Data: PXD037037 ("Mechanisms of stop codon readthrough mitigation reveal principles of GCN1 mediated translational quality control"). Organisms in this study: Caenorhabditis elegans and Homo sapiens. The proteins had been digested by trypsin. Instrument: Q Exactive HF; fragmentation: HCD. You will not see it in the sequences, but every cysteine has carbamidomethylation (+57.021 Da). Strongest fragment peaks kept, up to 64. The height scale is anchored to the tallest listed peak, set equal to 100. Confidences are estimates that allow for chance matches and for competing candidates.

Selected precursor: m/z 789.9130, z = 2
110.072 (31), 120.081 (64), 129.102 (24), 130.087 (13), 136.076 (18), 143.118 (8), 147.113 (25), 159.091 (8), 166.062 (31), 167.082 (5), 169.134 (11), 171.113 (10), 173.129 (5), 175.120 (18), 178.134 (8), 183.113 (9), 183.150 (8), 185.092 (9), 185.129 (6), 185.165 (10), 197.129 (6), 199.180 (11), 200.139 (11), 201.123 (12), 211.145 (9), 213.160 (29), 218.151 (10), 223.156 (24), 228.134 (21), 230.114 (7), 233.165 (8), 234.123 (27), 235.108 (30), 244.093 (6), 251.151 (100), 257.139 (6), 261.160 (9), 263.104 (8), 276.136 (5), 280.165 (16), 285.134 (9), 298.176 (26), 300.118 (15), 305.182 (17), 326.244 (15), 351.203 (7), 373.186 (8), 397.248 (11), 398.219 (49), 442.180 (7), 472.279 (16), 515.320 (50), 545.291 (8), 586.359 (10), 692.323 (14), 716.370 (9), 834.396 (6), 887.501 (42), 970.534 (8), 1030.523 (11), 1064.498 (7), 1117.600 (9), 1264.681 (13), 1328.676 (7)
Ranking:
1. LHFFM[Oxidation]PGFAPLSAK - very strong
Mods: oxidation on M5
Chemical formula: C77H111N17O17S
Error: +3.2 ppm
Share of listed intensity explained: 61%
Cleavages seen: 9 of 13
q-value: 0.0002
Residues whose order the peaks leave open: L1-H2, P6-F8, P10-L11
Labelled peaks: 110.072: imm(H), 120.081: imm(F), 129.102: y1-H2O, 130.087: y1-NH3, 147.113: y1, 183.150: int PL-CO, 200.139: y2-H2O, 201.123: y2-NH3, 211.145: int PL, 218.151: y2, 223.156: a2, 251.151: b2, 257.139: int HF-CO, 276.136: int GFA, 280.165: int PLS-H2O, 285.134: int HF, 298.176: int PLS, 305.182: y3, 373.186: int PGFA, 398.219: b3, 442.180: int FFM[Oxidation], 515.320: y5, 545.291: b4, 586.359: y6, 692.323: b5, 887.501: y9, 970.534: y10-CH4SO, 1064.498: b9, 1117.600: y11-CH4SO, 1264.681: y12-CH4SO, 1328.676: y12